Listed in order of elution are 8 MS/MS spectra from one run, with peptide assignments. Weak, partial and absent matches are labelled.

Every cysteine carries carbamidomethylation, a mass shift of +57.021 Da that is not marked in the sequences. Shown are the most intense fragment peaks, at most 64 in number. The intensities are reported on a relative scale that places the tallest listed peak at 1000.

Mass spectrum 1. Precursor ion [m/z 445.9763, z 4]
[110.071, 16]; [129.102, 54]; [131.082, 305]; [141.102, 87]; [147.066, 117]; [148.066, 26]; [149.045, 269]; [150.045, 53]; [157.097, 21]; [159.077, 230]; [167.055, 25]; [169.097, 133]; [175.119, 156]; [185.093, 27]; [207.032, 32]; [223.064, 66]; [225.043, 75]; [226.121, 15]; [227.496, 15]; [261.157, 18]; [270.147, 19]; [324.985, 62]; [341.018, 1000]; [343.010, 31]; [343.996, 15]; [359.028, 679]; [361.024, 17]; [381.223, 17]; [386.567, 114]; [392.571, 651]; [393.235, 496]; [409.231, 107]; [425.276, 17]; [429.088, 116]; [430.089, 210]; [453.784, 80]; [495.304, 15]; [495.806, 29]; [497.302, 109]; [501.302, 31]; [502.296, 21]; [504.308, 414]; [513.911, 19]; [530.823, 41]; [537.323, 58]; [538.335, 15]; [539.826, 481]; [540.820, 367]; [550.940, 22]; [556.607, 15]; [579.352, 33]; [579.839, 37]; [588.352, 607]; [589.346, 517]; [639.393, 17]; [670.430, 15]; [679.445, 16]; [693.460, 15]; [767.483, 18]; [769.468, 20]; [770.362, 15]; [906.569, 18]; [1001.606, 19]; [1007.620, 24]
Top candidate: IKDSEHLKDHSTENK
Estimated confidence: 0.60
Lower-ranked matches: nothing close
Fragment annotation:
| m/z | ion |
|---|---|
| 110.071 | imm H |
| 129.102 | y1-H2O |
| 131.082 | y2++ |
| 261.157 | y2 |
| 513.911 | y13+++ |
| 556.607 | y14+++ |
| 770.362 | y13++ |

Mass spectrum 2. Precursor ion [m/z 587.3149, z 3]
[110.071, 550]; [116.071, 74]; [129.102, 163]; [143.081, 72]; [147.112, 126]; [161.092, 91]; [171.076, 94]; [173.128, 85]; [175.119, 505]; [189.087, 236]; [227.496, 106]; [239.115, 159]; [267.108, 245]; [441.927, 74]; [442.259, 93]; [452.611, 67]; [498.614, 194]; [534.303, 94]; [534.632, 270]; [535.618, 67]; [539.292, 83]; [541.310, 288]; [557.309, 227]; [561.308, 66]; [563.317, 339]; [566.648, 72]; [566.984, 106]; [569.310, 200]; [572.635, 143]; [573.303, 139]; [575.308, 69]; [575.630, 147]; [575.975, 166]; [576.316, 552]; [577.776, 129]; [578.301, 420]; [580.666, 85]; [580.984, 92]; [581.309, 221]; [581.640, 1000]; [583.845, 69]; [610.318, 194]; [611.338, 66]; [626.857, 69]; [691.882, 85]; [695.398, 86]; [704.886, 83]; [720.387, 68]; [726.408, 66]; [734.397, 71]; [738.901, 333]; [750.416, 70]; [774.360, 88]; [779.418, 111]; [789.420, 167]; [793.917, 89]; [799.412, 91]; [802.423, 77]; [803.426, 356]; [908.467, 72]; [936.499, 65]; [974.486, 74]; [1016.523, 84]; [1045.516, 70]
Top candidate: HESLRPAGQSRPPTAR
Estimated confidence: 0.90
Lower-ranked matches: nothing close
Mass error: -0.5 ppm
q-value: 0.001
From protein: DCC-interacting protein 13-alpha (APPL1, A5PKI0)
Species: Bos taurus
Order not fixed by the main ion series: H1-E2, S3-R5, P6-R11, P12-A15
Fragment annotation:
| m/z | ion |
|---|---|
| 110.071 | imm H |
| 175.119 | y1 |
| 239.115 | a2 |
| 267.108 | b2 |
| 498.614 | y14+++ |
| 541.310 | y5 |
| 569.310 | y11++ |
| 581.309 | parent-H2O+++ |
| 581.640 | parent-NH3+++ |
| 610.318 | b11++ |
| 738.901 | y14-NH3++ |
| 803.426 | y15-NH3++ |
| 1045.516 | b10-H2O |

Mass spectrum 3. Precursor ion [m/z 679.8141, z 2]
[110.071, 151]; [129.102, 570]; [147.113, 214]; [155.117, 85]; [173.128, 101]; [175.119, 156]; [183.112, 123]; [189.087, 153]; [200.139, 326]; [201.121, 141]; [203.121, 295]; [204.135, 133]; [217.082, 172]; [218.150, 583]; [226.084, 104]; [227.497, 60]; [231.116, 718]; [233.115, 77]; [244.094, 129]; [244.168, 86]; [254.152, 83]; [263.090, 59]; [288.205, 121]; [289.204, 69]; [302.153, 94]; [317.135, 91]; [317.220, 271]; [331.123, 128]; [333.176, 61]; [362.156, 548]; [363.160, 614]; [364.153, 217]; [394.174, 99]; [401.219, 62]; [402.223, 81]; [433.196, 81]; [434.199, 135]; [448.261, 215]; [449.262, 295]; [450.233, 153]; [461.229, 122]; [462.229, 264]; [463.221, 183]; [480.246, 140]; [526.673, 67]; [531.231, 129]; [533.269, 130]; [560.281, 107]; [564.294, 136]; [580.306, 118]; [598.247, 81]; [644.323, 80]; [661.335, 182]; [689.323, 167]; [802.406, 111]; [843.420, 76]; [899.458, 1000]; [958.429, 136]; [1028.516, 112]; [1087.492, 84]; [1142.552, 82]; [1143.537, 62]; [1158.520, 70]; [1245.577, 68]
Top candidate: LSAEDAQLHCSK
Estimated confidence: 0.90
Lower-ranked matches: nothing close
Mass error: -11.7 ppm
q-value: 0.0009
From protein: CD93 molecule (CD93, E1BGJ5)
Species: Bos taurus
Order not fixed by the main ion series: A6-Q7, C10-S11
Fragment annotation:
| m/z | ion |
|---|---|
| 110.071 | imm H |
| 129.102 | y1-H2O |
| 147.113 | y1 |
| 173.128 | a2 |
| 183.112 | b2-H2O |
| 201.121 | b2 |
| 244.168 | a3 |
| 254.152 | b3-H2O |
| 394.174 | y3 |
| 531.231 | y4 |
| 598.247 | b11-NH3++ |
| 644.323 | y5 |
| 843.420 | y7 |
| 958.429 | y8 |
| 1087.492 | y9 |
| 1158.520 | y10 |
| 1245.577 | y11 |
Probable co-eluting peptide: SENEPIENEAAR (2+, m/z 679.81): y1 175.119, b2 217.082, b3 331.123, y5 560.281, y6 689.323, y7 802.406, y8 899.458

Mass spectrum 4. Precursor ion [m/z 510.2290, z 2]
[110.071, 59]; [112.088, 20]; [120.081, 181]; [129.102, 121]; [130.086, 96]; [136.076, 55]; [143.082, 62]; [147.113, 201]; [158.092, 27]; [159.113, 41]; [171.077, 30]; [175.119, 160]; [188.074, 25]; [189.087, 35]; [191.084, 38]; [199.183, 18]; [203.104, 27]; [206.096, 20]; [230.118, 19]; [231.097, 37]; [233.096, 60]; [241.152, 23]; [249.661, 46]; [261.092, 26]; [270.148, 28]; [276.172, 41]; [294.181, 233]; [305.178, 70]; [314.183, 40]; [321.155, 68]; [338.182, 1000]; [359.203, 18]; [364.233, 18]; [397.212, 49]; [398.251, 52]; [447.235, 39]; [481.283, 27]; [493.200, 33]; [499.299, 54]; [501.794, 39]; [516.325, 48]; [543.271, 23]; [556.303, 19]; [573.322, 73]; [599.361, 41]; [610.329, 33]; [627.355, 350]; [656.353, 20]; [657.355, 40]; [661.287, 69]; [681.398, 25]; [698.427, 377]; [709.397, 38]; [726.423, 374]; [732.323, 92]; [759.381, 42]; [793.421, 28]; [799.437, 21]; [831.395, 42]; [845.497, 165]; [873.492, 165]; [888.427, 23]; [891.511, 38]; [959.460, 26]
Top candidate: ACMTHFPR
Estimated confidence: 0.60
Lower-ranked matches: nothing close
Fragment annotation:
| m/z | ion |
|---|---|
| 110.071 | imm H |
| 112.088 | imm R-NH3 |
| 120.081 | imm F |
| 158.092 | y1-NH3 |
| 175.119 | y1 |
| 556.303 | y4 |
| 657.355 | y5 |
Probable co-eluting peptide: RLQTQVFK (2+, m/z 510.31): y1 147.113, y2 294.181, b3 398.251, b4 499.299, b5 627.355, b6 726.423, b7 873.492

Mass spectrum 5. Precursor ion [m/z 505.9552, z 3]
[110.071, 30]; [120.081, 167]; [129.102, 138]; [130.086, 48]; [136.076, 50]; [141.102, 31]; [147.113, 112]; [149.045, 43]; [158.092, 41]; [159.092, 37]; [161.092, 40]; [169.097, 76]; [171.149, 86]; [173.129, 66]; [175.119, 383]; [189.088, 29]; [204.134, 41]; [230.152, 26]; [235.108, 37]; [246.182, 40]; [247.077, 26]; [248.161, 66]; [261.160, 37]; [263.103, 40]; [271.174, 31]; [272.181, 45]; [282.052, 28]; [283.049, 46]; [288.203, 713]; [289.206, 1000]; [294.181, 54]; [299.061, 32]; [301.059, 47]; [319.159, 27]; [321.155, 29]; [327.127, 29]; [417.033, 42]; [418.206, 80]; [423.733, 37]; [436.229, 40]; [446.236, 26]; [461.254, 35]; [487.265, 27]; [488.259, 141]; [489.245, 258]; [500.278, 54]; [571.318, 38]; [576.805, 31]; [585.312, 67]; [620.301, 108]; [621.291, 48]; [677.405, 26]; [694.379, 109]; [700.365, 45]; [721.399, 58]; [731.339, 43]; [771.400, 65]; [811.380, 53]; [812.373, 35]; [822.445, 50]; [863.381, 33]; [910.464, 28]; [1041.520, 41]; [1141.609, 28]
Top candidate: KGVCVRPFPGAVTK
Estimated confidence: 0.90
Lower-ranked matches: nothing close
Mass error: +3.0 ppm
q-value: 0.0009
From protein: Fibrillin-2 (FBN2, F1MTZ4)
Species: Bos taurus
Order not fixed by the main ion series: G2-A11
Fragment annotation:
| m/z | ion |
|---|---|
| 120.081 | imm F |
| 129.102 | y1-H2O |
| 130.086 | y1-NH3 |
| 147.113 | y1 |
| 169.097 | b2-NH3 |
| 230.152 | y2-H2O |
| 248.161 | y2 |
| 500.278 | parent-NH3+++ |
| 576.805 | b11-NH3++ |
| 585.312 | b11++ |
| 694.379 | y13++ |

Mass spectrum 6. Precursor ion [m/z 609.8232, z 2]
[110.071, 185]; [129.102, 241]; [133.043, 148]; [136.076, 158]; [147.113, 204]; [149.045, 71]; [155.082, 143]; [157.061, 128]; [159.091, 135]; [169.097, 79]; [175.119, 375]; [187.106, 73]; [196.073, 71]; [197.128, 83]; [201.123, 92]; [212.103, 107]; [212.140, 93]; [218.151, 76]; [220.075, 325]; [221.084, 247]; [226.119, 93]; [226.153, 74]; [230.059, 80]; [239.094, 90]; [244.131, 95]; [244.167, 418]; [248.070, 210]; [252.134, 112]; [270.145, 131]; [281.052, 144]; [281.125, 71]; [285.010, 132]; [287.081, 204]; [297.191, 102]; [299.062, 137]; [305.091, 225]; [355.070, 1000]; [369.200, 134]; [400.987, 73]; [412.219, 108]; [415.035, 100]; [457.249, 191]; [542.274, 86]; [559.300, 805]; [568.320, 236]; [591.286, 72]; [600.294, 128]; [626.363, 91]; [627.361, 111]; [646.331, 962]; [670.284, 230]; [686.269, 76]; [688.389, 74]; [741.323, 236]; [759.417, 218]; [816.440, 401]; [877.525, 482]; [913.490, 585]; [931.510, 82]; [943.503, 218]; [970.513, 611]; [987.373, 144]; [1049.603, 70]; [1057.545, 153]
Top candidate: M[+15.9949]KGDVDISLPK
Estimated confidence: 0.90
Lower-ranked matches: nothing close
Mass error: -0.6 ppm
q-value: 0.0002
From protein: AHNAK nucleoprotein (AHNAK, A0A3Q1NE82)
Species: Bos taurus
Order not fixed by the main ion series: M1-K2, G3-L9
Fragment annotation:
| m/z | ion |
|---|---|
| 129.102 | y1-H2O |
| 147.113 | y1 |
| 212.140 | b2-CH4SO |
| 244.167 | y2 |
| 943.503 | y9 |
Probable co-eluting peptide: CSGPGLSPGMVR (2+, m/z 609.29): y1 175.119, b2 248.070, b3 305.091, y5 559.300, y6 646.331, y7 759.417, y8 816.440, y9 913.490, y10 970.513, y11 1057.545

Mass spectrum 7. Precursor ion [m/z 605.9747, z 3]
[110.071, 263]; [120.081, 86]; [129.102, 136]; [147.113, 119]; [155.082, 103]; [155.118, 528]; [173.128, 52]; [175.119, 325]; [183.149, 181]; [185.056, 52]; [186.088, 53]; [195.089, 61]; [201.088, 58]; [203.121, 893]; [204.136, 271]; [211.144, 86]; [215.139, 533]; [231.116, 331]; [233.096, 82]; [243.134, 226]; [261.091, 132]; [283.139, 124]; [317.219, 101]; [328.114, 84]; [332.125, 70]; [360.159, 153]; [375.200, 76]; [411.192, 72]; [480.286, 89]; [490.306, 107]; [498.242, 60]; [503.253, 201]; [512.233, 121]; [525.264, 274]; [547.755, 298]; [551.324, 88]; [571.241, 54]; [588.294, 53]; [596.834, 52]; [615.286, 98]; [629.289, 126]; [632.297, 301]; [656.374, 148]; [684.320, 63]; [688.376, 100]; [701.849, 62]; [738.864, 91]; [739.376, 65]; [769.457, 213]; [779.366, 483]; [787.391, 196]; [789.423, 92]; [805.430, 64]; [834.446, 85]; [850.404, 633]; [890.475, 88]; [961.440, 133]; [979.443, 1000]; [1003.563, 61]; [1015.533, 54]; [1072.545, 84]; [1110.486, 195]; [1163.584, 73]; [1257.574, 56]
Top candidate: LEPGQQCLTTHAYIGK
Estimated confidence: 0.99
Lower-ranked matches: nothing close
Mass error: +2.1 ppm
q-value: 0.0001
From protein: Lymphocyte antigen 6 complex locus protein G6c (LY6G6C, A0JNL5)
Species: Bos taurus
Order not fixed by the main ion series: L1-E2, G4-Q5
Fragment annotation:
| m/z | ion |
|---|---|
| 110.071 | imm H |
| 129.102 | y1-H2O |
| 147.113 | y1 |
| 204.136 | y2 |
| 215.139 | a2 |
| 243.134 | b2 |
| 283.139 | int(PGQ) |
| 317.219 | y3 |
| 480.286 | y4 |
| 525.264 | b5 |
| 551.324 | y5 |
| 688.376 | y6 |
| 701.849 | y12-NH3++ |
| 738.864 | y13++ |
| 787.391 | y14++ |
| 789.423 | y7 |
| 890.475 | y8 |
| 1003.563 | y9 |
| 1163.584 | y10 |
Probable co-eluting peptide: VMEAFEQAER (2+, m/z 605.28): y1 175.119, b2 231.116, b3 360.159, y3 375.200, y4 503.253, y5 632.297, y6 779.366, y7 850.404, y8 979.443, y9 1110.486

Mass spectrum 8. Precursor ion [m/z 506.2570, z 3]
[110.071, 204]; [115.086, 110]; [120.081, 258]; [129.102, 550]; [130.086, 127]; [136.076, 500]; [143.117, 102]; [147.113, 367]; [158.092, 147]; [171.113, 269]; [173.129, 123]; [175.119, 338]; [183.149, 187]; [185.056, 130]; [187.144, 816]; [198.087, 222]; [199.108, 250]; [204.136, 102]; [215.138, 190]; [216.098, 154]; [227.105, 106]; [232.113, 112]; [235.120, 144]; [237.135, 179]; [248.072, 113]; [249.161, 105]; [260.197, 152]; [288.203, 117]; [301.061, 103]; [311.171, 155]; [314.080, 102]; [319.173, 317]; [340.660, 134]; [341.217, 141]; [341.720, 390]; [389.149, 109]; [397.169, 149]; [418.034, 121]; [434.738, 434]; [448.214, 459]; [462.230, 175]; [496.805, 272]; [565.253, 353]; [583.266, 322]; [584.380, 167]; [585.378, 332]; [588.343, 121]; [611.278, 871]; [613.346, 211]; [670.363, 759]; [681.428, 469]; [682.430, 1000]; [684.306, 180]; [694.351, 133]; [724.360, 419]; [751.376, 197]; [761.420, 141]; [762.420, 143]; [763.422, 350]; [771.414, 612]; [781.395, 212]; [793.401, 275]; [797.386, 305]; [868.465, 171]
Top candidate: VHCVSPLLYESGR
Estimated confidence: 0.99
Lower-ranked matches: nothing close
Mass error: -0.8 ppm
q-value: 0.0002
From protein: Sushi domain containing 2 (SUSD2, F1MSE7)
Species: Bos taurus
Order not fixed by the main ion series: V1-H2, V4-S5, S11-G12
Fragment annotation:
| m/z | ion |
|---|---|
| 110.071 | imm H |
| 136.076 | imm Y |
| 158.092 | y1-NH3 |
| 175.119 | y1 |
| 216.098 | y4-NH3++ |
| 237.135 | b2 |
| 319.173 | y3 |
| 340.660 | b6++ |
| 397.169 | b3 |
| 448.214 | y4 |
| 565.253 | b5-H2O |
| 583.266 | b5 |
| 611.278 | y5 |
| 724.360 | y6 |
| 793.401 | b7 |

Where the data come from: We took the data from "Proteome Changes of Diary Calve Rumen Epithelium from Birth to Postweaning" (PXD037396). Species sampled: Bos taurus. Sample conditions: strain: Holstein; material: rumen epithelium. The proteins underwent trypsin digestion. MS2 spectra: HCD, acquired on Q Exactive HF.